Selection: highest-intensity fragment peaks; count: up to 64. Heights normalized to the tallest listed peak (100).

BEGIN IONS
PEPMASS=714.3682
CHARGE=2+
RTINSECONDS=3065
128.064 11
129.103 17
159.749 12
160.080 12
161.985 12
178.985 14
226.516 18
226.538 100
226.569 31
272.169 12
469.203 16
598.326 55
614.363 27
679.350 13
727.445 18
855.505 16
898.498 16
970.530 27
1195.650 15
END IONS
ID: MTPQDQITAAVPR (99%)
Modifications: none; Chemical formula: C60H102N18O20S; Calculated mass: 1426.7238 Da; Mass error: -1.4 ppm; Backbone bonds with an ion: 6 of 12; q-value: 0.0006; Residues whose order the peaks leave open: M1-T2, P3-Q4, T8-V11, P12-R13
Peaks accounted for:
- y2+, 272.169
- y6+, 614.363
- y7+, 727.445
- y8+, 855.505
- y9+, 970.530
- y11+, 1195.650
- y11++, 598.326
- internal-PQDQ, 469.203

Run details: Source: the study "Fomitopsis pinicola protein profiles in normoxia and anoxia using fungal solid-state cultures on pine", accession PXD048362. The biological material was derived from Fomitopsis pinicola. Cleavage enzyme: trypsin. The peptides were measured on Orbitrap Exploris 480.